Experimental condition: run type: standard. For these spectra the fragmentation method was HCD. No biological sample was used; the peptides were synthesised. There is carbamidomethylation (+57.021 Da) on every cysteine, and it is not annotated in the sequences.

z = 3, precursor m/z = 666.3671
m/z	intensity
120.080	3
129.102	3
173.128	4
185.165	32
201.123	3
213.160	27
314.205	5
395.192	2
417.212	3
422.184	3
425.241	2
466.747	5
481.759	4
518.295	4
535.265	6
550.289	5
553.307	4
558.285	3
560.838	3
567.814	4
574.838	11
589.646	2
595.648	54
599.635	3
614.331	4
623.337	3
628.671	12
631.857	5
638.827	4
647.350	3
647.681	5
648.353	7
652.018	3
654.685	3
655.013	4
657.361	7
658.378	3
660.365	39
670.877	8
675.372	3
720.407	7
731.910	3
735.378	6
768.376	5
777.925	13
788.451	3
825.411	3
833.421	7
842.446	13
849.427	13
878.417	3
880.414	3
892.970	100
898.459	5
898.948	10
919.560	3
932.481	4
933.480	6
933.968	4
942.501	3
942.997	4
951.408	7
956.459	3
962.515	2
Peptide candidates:
#1 LVTEDVLKHINSLLCSR [99%]
Mods: only the fixed ones
Error: +1.0 ppm
Share of listed intensity explained: 78%
Cleavages seen: 14 of 16
Residues whose order the peaks leave open: C15-R17
What each peak is: 892.970 = y15²⁺; 595.648 = y15³⁺; 660.365 = parent-H2O³⁺; 185.165 = a2; 213.160 = b2; 777.925 = y13²⁺; 842.446 = y14²⁺; 849.427 = y7; 628.671 = y16³⁺; 574.838 = b10²⁺; 670.877 = y11²⁺; 720.407 = y12²⁺; 648.353 = y5; 535.265 = y4; 735.378 = y6; 933.480 = y16-H2O²⁺; 550.289 = y9²⁺; 631.857 = b11²⁺; 314.205 = b3; 518.295 = b9²⁺; 173.128 = int. VT-CO; 942.997 = y16²⁺ isotope; 481.759 = y8²⁺; 614.331 = y10²⁺; 731.910 = b13²⁺; 201.123 = int. VT; 422.184 = y3; 675.372 = b12²⁺; 558.285 = b5; 942.501 = y16²⁺; 623.337 = b11-NH3²⁺; 788.451 = b14²⁺; 962.515 = y8; 425.241 = b4-H2O